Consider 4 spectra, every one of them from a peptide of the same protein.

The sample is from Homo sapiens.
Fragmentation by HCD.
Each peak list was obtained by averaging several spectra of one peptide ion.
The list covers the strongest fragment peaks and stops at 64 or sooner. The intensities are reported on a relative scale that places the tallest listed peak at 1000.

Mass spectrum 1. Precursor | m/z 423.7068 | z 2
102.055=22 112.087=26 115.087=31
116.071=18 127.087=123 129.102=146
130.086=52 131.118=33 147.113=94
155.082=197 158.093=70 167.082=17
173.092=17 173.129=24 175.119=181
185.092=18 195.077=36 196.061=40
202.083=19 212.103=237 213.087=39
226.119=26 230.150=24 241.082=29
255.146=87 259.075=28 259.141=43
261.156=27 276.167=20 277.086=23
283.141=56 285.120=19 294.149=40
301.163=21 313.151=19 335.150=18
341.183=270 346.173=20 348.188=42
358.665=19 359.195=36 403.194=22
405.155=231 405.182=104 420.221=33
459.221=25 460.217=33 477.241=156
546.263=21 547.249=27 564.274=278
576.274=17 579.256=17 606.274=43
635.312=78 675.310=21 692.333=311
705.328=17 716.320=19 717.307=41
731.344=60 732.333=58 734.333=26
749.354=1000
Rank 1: PGGASGGSTR
Assignment confidence: 0.99
Not ruled out: none close
Peak identities:
175.12 y1
276.17 y2
420.22 y4
477.24 y5
564.27 y6
635.31 y7
692.33 y8
749.35 y9
155.08 b2
212.10 b3
283.14 b4
158.09 y1-NH3
259.14 y2-NH3
346.17 y3-NH3
403.19 y4-NH3
460.22 y5-NH3
546.26 y6-H2O
547.25 y6-NH3
675.31 y8-NH3
731.34 y9-H2O
732.33 y9-NH3
127.09 a2
255.15 a4
202.08 SGG internal
112.09 imm(R-NH3)

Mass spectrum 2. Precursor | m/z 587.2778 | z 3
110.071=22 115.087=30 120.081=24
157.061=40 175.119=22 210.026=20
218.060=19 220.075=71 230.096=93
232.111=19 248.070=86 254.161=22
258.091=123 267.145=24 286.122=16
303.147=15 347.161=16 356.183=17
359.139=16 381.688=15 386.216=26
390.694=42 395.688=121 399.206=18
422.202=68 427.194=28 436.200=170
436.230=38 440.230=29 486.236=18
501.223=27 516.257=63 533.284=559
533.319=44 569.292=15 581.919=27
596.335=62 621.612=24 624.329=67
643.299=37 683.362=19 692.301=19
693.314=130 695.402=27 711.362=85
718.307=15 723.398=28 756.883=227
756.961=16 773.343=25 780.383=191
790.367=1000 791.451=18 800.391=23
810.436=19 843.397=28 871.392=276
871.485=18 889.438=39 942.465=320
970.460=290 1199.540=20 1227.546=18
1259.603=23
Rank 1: C[+57.0215]SPRPIC[+57.0215]VPC[+57.0215]PGGRF
Assignment confidence: 0.99
Not ruled out: none close
Peak identities:
436.23 y4
533.28 y5
267.15 y5²⁺
693.31 y6
347.16 y6²⁺
790.37 y7
395.69 y7²⁺
889.44 y8
1259.60 y11
756.88 y13²⁺
800.39 y14²⁺
248.07 b2
501.22 b4
711.36 b6
356.18 b6²⁺
871.39 b7
436.20 b7²⁺
970.46 b8
1227.55 b10
516.26 y5-NH3
773.34 y7-NH3
427.19 b7-H2O²⁺
220.08 a2
683.36 a6
843.40 a7
942.47 a8
1199.54 a10
230.10 PC[+57.0215]-CO internal
254.16 PR internal
258.09 PC[+57.0215] internal
624.33 PRPIC[+57.0215] internal
723.40 PRPIC[+57.0215]V internal
120.08 imm(F)

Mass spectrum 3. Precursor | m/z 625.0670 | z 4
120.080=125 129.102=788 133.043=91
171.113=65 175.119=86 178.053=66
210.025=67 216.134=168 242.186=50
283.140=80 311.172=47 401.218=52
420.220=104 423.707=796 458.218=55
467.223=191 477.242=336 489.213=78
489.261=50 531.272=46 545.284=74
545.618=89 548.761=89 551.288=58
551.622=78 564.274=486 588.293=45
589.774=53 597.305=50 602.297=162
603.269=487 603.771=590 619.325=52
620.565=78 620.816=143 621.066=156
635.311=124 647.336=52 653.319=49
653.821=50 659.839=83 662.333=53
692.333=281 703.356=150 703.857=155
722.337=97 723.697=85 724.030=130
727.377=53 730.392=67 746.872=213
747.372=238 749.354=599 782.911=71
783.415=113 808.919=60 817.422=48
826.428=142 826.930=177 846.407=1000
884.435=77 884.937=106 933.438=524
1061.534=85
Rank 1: [+42.0106]-ASKC[+57.0215]LKAGFSSGSLKSPGGASGGSTR
Assignment confidence: 0.99
Not ruled out: none close
Peak identities:
175.12 y1
420.22 y4
477.24 y5
564.27 y6
635.31 y7
692.33 y8
749.35 y9
846.41 y10
423.71 y10²⁺
933.44 y11
467.22 y11²⁺
1061.53 y12
531.27 y12²⁺
659.84 y15²⁺
703.36 y16²⁺
746.87 y17²⁺
884.44 y20²⁺
723.70 y23³⁺
489.21 b4
602.30 b5
730.39 b6
401.22 b7²⁺
782.91 b15²⁺
826.43 b16²⁺
551.29 b16³⁺
458.22 y11-H2O²⁺
311.17 b3-H2O
783.42 b7-H2O
653.32 b13-H2O²⁺
817.42 b16-H2O²⁺
620.57 precursor-H2O⁴⁺
620.82 precursor-NH3⁴⁺
216.13 SK internal
242.19 LK internal
283.14 PGGA internal
120.08 imm(F)
133.04 imm(C(cam))
551.62 b16³⁺+i
621.07 precursor-NH3⁴⁺+i
653.82 b13-H2O²⁺+i
703.86 y16²⁺+i
724.03 y23³⁺+i
747.37 y17²⁺+i
826.93 b16²⁺+i
884.94 y20²⁺+i

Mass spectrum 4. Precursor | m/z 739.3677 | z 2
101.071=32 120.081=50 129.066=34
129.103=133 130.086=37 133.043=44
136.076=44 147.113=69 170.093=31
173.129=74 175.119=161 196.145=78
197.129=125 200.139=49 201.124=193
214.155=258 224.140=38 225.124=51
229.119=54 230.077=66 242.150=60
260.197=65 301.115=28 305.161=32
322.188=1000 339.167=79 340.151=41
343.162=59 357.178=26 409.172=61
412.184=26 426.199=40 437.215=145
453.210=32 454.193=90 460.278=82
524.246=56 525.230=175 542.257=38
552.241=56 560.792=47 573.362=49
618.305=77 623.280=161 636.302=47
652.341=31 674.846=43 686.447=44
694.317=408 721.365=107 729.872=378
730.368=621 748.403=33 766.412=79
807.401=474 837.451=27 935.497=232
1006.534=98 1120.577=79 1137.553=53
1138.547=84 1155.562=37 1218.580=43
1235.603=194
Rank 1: EIDNAKLAADDFR
Assignment confidence: 0.99
Not ruled out: none close
Peak identities:
175.12 y1
322.19 y2
437.22 y3
552.24 y4
623.28 y5
694.32 y6
807.40 y7
935.50 y8
1006.53 y9
1120.58 y10
560.79 y10²⁺
1235.60 y11
618.31 y11²⁺
674.85 y12²⁺
305.16 y2-NH3
1218.58 y11-NH3
225.12 b2-H2O
340.15 b3-H2O
454.19 b4-H2O
525.23 b5-H2O
766.41 b7-H2O
837.45 b8-H2O
1138.55 b11-H2O
730.37 precursor-H2O²⁺
200.14 AK internal
201.12 ID-CO internal
229.12 ID internal
230.08 DN internal
301.12 DNA internal
343.16 IDN internal
120.08 imm(F)

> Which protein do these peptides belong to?
Keratin, type I cuticular Ha5 (KRT35, Q92764).

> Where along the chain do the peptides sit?
ASKCLKAGFSSGSLKSPGGASGGSTR (2-27), PGGASGGSTR (18-27), EIDNAKLAADDFR (171-183), CSPRPICVPCPGGRF (441-455).

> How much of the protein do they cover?
The sequence coverage is 54 of 455 residues, equal to 12%.